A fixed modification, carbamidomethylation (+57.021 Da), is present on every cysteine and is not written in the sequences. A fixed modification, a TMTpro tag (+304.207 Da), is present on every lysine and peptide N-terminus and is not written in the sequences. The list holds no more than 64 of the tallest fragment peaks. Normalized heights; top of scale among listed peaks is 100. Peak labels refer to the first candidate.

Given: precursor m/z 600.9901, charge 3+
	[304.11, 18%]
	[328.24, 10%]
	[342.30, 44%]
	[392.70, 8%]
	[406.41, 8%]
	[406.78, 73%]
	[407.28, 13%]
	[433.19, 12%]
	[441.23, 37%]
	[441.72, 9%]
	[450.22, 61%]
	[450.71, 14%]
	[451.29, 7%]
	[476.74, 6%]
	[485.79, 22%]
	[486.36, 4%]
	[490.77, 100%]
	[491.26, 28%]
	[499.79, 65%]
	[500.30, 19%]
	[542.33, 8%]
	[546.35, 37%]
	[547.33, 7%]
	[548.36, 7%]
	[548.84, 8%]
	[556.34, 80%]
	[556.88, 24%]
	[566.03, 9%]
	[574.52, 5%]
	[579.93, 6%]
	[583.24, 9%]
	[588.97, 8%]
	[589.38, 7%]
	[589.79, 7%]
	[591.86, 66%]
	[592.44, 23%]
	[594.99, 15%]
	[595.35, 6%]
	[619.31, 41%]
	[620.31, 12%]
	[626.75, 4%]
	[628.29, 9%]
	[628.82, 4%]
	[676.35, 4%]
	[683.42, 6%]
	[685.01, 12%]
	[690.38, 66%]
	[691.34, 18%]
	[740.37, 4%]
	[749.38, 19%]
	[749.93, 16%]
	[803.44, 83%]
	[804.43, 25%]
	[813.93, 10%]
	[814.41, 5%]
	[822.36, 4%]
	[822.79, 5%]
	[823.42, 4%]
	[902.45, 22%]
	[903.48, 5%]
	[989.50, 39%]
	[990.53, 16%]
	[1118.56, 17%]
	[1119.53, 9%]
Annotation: 490.77 -> b7-18^2+, 803.44 -> y6, 556.34 -> b8^2+, 406.78 -> b5^2+, 591.86 -> b9^2+, 690.38 -> y5, 499.79 -> b7^2+, 450.22 -> b6^2+, 342.30 -> b4^2+, 619.31 -> y4, 989.50 -> y8, 441.23 -> b6-18^2+, 546.35 -> b3, 804.43 -> y6 isotope, 902.45 -> y7, 749.38 -> b11^2+, 691.34 -> y5 isotope, 304.11 -> y2, 1118.56 -> y9, 990.53 -> y8 isotope, 594.99 -> parent-18^3+, 685.01 -> b10^2+, 620.31 -> y4 isotope, 433.19 -> y3, 813.93 -> b12^2+, 1119.53 -> y9 isotope, 628.29 -> y10^2+, 683.42 -> b4, 903.48 -> y7 isotope, 486.36 -> y8-18^2+, 740.37 -> b11-18^2+
Leading candidate: LGAHESVLAWEER
Assignment confidence: 99%
Modifications: only the fixed ones | Elemental formula: C74[13C]7H126N20[15N]2O24 | Calculated mass: 1799.9491 Da | Mass error: -0.3 ppm | Bond coverage: 10 of 12 | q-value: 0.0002 | Source protein: Probable cell division protein WhiA (whiA, A0A291Q574) | Position in protein: 199-211 | Precursor neutral mass: 1799.948 Da | Residues whose order the peaks leave open: L1-A3

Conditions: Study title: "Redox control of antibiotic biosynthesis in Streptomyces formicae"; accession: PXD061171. Sampled organism(s): Streptomyces formicae. Conditions of this sample: material: whole-cell biomass; medium: SFM agar; time: 5 days growth. Digestion was done with trypsin. The fragmentation method was CID, and the measurements were made on Orbitrap Eclipse. Fragments were measured at unit resolution, so match them within 0.5 m/z.